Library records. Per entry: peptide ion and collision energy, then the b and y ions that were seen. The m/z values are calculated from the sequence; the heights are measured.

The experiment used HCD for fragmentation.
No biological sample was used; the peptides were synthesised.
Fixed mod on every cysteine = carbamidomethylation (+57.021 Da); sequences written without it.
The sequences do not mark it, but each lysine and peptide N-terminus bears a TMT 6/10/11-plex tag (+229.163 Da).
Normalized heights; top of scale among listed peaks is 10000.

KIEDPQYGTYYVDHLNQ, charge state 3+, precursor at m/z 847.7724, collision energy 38
{147.076, 300} "y1"
{261.119, 300} "y2"
{294.218, 400} "b1 2+"
{350.760, 300} "b2 2+"
{415.281, 1000} "b3 2+"
{472.794, 10000} "b4 2+"
{511.262, 400} "y4"
{521.321, 300} "b5 2+"
{585.350, 2200} "b6 2+"
{587.428, 500} "b1"
{626.289, 100} "y5"
{666.882, 900} "b7 2+"
{695.393, 1200} "b8 2+"
{700.512, 200} "b2"
{745.916, 1700} "b9 2+"
{827.448, 800} "b10 2+"
{829.555, 300} "b3"
{908.980, 300} "b11 2+"
{944.582, 1700} "b4"
{958.514, 100} "b12 2+"
{1016.027, 600} "b13 2+"
{1169.693, 200} "b6"

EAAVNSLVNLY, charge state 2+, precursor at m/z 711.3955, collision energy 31
{182.081, 800} "y1"
{295.165, 1100} "y2"
{501.287, 4199} "b3"
{600.355, 3999} "b4"
{621.361, 1700} "y5"
{714.398, 3101} "b5"
{801.430, 10000} "b6"
{914.514, 9199} "b7"
{1013.583, 5098} "b8"
{1127.626, 3799} "b9"

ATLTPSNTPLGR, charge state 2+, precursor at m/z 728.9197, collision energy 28
{175.119, 2000} "y1"
{232.140, 400} "y2"
{301.207, 6001} "b1"
{402.255, 4099} "b2"
{442.277, 2100} "y4"
{515.339, 4399} "b3"
{543.325, 800} "y5"
{616.387, 10000} "b4"
{744.400, 400} "y7"
{800.472, 500} "b6"
{841.453, 8901} "y8"
{914.514, 1400} "b7"
{942.500, 4099} "y9"
{1015.562, 3401} "b8"
{1055.584, 2100} "y10"
{1156.632, 4500} "y11"
{1225.699, 600} "b10"
{1282.720, 1000} "b11"

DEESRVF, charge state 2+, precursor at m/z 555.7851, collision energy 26
{166.086, 1600} "y1"
{265.155, 600} "y2"
{345.197, 2200} "b1"
{423.711, 9800} "b5 2+"
{473.246, 3999} "b6 2+"
{474.240, 2300} "b2"
{508.288, 8701} "y4"
{603.282, 10000} "b3"
{637.330, 1600} "y5"
{690.314, 1000} "b4"
{766.373, 3000} "y6"

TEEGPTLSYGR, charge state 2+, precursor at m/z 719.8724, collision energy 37
{175.119, 5400} "y1"
{232.140, 1300} "y2"
{331.218, 3401} "b1"
{395.204, 1400} "y3"
{460.260, 5298} "b2"
{482.236, 2000} "y4"
{589.303, 6001} "b3"
{595.320, 1300} "y5"
{646.325, 6099} "b4"
{696.367, 500} "y6"
{743.377, 500} "b5"
{793.420, 2400} "y7"
{844.425, 6001} "b6"
{850.442, 10000} "y8"
{957.509, 2800} "b7"
{979.484, 4600} "y9"
{1044.541, 3101} "b8"
{1108.527, 3501} "y10"
{1207.604, 600} "b9"
{1264.626, 2800} "b10"

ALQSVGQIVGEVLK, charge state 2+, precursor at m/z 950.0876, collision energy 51
{301.207, 10000} "b1"
{376.276, 2200} "y1"
{414.291, 5098} "b2"
{489.360, 1000} "y2"
{542.350, 4800} "b3"
{588.428, 400} "y3"
{629.382, 2900} "b4"
{728.450, 800} "b5"
{774.492, 300} "y5"
{785.472, 1100} "b6"
{913.530, 900} "b7"
{1026.615, 100} "b8"

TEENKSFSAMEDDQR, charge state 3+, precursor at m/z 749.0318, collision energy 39
{175.119, 1300} "y1"
{303.178, 10000} "y2"
{331.218, 500} "b1"
{418.204, 1200} "y3"
{460.260, 600} "b2"
{530.806, 500} "b5 2+"
{533.231, 400} "y4"
{574.322, 600} "b6 2+"
{589.303, 500} "b3"
{647.856, 500} "b7 2+"
{662.274, 100} "y5"
{691.372, 900} "b8 2+"
{703.346, 300} "b4"
{726.890, 900} "b9 2+"
{792.411, 300} "b10 2+"
{828.896, 100} "y12 2+"
{856.932, 200} "b11 2+"
{864.352, 200} "y7"
{914.445, 400} "b12 2+"
{951.384, 200} "y8"
{971.959, 800} "b13 2+"
{1035.988, 200} "b14 2+"
{1098.452, 100} "y9"
{1185.484, 200} "y10"

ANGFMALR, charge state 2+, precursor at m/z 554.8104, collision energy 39
{175.119, 10000} "y1"
{288.203, 500} "y2"
{301.207, 2100} "b1"
{359.240, 700} "y3"
{415.250, 1200} "b2"
{472.272, 2700} "b3"
{490.281, 500} "y4"
{619.340, 8101} "b4"
{637.349, 600} "y5"
{694.370, 1200} "y6"
{750.381, 7202} "b5"
{808.413, 2200} "y7"
{821.418, 7002} "b6"
{934.502, 1899} "b7"

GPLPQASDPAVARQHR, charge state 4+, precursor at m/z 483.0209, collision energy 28
{175.119, 400} "y1"
{287.192, 1200} "b1"
{312.178, 100} "y2"
{384.244, 400} "b2"
{467.770, 7900} "y8 2+"
{478.252, 4800} "y13 3+"
{497.328, 10000} "b3"
{525.284, 600} "y9 2+"
{568.800, 2900} "y10 2+"
{604.318, 5801} "y11 2+"
{668.347, 2200} "y12 2+"
{716.874, 800} "y13 2+"
{722.440, 300} "b5"

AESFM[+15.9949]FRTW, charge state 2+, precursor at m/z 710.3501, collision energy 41
{205.097, 2400} "y1"
{301.207, 3601} "b1"
{305.161, 200} "y4 2+"
{306.145, 2300} "y2"
{430.250, 5200} "b2"
{462.246, 900} "y3"
{517.282, 7998} "b3"
{608.305, 600} "b8 2+"
{609.314, 1801} "y4"
{664.350, 10000} "b4"
{811.386, 1500} "b5"

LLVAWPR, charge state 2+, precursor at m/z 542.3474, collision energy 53
{175.119, 2900} "y1"
{272.172, 2700} "y2"
{343.254, 7798} "b1"
{456.338, 10000} "b2"
{458.251, 400} "y3"
{529.288, 500} "y4"
{555.407, 5200} "b3"
{626.444, 1400} "b4"
{628.357, 300} "y5"
{741.441, 300} "y6"